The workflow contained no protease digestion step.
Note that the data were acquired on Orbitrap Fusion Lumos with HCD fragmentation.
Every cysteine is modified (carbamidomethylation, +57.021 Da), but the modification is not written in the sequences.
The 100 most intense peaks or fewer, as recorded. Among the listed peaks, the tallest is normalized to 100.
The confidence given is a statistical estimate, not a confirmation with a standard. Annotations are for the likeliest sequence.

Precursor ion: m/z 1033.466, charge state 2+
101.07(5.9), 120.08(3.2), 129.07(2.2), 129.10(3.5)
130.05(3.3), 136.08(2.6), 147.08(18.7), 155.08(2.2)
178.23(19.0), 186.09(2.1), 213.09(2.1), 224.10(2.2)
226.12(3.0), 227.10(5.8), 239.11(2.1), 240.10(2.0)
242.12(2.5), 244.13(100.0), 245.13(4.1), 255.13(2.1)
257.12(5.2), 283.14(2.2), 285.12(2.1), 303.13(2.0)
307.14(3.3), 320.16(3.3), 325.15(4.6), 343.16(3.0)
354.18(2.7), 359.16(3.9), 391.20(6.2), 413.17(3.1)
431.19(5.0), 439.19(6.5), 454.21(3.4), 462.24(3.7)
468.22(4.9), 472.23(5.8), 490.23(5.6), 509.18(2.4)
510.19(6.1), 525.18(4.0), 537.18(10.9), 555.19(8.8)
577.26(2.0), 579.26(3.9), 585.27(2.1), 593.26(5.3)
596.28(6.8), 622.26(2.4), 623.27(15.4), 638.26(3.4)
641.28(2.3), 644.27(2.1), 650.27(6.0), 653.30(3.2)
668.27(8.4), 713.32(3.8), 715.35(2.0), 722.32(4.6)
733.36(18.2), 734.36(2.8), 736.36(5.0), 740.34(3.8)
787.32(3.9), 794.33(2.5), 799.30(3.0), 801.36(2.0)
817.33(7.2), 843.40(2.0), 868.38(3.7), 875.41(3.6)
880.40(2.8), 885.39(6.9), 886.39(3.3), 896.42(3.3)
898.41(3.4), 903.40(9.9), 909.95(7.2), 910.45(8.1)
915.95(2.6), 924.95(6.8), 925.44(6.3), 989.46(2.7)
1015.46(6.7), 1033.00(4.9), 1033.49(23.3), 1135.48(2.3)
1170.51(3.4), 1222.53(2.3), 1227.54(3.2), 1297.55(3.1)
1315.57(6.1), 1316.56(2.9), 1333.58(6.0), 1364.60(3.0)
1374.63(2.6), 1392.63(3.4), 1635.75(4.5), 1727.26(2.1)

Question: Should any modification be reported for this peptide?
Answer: The answer is no.

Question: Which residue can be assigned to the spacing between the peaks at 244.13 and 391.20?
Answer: The gap comes to 147.07. The residue that fits is phenylalanine (F), residue mass 147.07.

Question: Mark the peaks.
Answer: 147.08 is y1; 244.13 is y2; 391.20 is y3; 733.36 is y7; 896.42 is y8; 1635.75 is y16; 303.13 is b3; 431.19 is b4; 585.27 is b6; 713.32 is b7; 898.41 is b9; 1170.51 is b12; 1333.58 is b13; 129.07 is y1-H2O; 130.05 is y1-NH3; 226.12 is y2-H2O; 227.10 is y2-NH3; 715.35 is y7-H2O; 285.12 is b3-H2O; 413.17 is b4-H2O; 880.40 is b9-H2O; 1315.57 is b13-H2O; 224.10 is internal PGS-H2O; 242.12 is internal PGS; 283.14 is internal QPG; 343.16 is internal PGST; 354.18 is internal QQP; 468.22 is internal PGQGQ; 490.23 is internal PGSTF; 596.28 is internal PGQGQQ; 101.07 is Q immonium; 120.08 is F immonium; 136.08 is Y immonium; 734.36 is y7 iso1

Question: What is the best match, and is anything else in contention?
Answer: SSQQPGQGQQGSYPGSTFPQ
Conf.: 99%
Runners-up: nothing close

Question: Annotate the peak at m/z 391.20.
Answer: That's y3 at m/z 391.20, in other words the last 3 residues (FPQ), charge 1+.

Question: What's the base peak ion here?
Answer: m/z 244.13 is labelled y2, which refers to the last 2 residues (PQ), charge 1+.

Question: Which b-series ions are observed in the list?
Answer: b3, b4, b6, b7, b9, b12 and b13.